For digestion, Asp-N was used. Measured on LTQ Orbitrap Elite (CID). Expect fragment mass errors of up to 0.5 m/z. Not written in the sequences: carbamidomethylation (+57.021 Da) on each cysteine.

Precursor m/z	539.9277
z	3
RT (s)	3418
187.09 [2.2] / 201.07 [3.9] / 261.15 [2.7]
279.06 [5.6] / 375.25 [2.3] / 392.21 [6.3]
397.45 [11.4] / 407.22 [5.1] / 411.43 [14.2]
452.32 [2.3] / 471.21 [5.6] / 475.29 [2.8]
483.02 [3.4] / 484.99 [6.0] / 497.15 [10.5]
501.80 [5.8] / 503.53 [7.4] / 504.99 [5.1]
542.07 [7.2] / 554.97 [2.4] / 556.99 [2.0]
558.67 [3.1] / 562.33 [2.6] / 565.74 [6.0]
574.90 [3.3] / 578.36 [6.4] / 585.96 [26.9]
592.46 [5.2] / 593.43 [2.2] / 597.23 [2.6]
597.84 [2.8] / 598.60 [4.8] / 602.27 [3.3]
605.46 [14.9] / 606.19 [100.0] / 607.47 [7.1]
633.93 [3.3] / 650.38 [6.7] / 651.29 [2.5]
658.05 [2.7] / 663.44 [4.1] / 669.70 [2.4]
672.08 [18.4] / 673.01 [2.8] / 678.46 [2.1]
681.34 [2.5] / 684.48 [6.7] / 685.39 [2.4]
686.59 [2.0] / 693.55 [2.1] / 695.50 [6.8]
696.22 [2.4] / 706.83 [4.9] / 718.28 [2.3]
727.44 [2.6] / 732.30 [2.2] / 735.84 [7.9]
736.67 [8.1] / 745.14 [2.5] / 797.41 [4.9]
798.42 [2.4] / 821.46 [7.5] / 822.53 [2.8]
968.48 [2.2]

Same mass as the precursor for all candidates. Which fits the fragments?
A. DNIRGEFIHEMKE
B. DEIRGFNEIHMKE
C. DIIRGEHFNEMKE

C; DIIRGEHFNEMKE.

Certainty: 99%
Peak labels:
- y3, 407.22
- b7²⁺, 411.43
- b10²⁺, 606.19
- y5, 650.38
- y5 iso1, 651.29
- b11²⁺, 672.08
- b6, 684.48
- b6 iso1, 685.39
- y11²⁺, 695.50
- y6, 797.41
- y6 iso1, 798.42
- b7, 821.46
- b7 iso1, 822.53
- b8, 968.48